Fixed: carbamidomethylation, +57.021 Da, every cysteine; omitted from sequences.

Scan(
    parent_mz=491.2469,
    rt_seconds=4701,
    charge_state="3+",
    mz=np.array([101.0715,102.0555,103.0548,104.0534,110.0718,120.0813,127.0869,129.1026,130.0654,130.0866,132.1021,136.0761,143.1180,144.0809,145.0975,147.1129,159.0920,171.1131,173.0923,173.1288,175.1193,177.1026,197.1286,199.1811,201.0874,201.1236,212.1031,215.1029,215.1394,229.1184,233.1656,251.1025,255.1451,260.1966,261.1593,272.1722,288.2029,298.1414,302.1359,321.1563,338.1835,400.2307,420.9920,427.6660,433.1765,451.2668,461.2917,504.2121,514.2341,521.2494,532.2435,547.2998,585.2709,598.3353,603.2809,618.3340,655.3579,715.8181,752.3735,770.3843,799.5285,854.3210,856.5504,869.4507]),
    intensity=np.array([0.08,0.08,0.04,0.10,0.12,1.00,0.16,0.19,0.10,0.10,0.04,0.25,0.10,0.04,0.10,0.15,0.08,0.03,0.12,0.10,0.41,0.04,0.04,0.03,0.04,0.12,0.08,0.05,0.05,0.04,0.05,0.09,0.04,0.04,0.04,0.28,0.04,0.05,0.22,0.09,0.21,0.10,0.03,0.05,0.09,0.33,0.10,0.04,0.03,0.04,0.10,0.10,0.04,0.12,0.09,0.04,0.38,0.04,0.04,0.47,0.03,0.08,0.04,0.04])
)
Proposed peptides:
1) TAEMVAVN[Deamidated]GFLYR [99%]
Mods: deamidation on N8 | Theoretical neutral mass: 1470.7177 Da | Mass error: +0.8 ppm | Species: Homo sapiens | Measured neutral mass: 1470.719 Da | Stretches of unproven order: T1-A2
Matched peaks:
m/z 175.12: y1+
m/z 338.18: y2+
m/z 451.27: y3+
m/z 598.34: y4+
m/z 655.36: y5+
m/z 770.38: y6+
m/z 869.45: y7+
m/z 173.09: b2+
m/z 302.14: b3+
m/z 433.18: b4+
m/z 532.24: b5+
m/z 603.28: b6+
m/z 321.16: y2-NH3+
m/z 514.23: b5-H2O+
m/z 585.27: b6-H2O+
m/z 145.10: a2+
m/z 143.12: int(VA-CO)
m/z 171.11: int(VA)
m/z 201.09: int(AE)
m/z 215.10: int(VN[Deamidated])
m/z 233.17: int(FL-CO)
m/z 261.16: int(FL)
m/z 102.06: Imm-E
m/z 104.05: Imm-M
m/z 120.08: Imm-F
m/z 136.08: Imm-Y

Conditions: Material from Homo sapiens was analysed. Protease for the digest: trypsin. Spectra were acquired by HCD fragmentation.